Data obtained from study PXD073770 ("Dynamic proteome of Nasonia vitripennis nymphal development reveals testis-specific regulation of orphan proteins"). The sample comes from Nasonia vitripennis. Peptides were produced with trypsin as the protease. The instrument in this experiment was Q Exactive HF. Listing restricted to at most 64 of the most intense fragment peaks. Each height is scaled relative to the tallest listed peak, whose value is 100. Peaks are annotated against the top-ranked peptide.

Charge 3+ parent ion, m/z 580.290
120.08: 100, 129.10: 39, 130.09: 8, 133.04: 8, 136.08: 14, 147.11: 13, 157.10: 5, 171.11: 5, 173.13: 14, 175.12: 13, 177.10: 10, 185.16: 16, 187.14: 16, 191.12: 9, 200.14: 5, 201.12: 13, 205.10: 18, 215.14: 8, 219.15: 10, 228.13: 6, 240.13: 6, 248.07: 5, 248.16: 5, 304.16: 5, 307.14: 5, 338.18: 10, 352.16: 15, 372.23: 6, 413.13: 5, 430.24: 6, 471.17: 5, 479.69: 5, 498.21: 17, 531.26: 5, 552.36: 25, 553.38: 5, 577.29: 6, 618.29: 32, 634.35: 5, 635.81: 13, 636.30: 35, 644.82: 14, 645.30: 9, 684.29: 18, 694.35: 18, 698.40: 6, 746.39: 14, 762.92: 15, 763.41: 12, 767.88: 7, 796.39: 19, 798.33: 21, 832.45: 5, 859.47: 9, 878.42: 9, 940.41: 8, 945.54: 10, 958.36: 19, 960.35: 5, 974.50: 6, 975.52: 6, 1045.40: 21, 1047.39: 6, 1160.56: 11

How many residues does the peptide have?
Residues: 15.

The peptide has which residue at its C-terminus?
R (arginine).

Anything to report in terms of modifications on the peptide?
No, nothing to report.

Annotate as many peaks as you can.
ion	m/z
y1	175.12
y4	531.26
y5	618.29
y6	746.39
y7	859.47
y7++	430.24
y8	974.50
y10	1160.56
y11++	644.82
y12++	694.35
y13++	767.88
y14++	796.39
b2	205.10
b3	352.16
y11-H2O++	635.81
a2	177.10
internal-VQ-CO	200.14
internal-VQ	228.13
internal-GFV	304.16
F immonium	120.08

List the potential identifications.
FGFVQGEDLKSQNNR
Certainty: confident, 99%
Another precursor seems to contribute: LSC[Carbamidomethyl]NWC[Carbamidomethyl]YR [z=2] - b2 201.12, y2 338.18, y3 498.21, y4 684.29, y5 798.33, y7 1045.40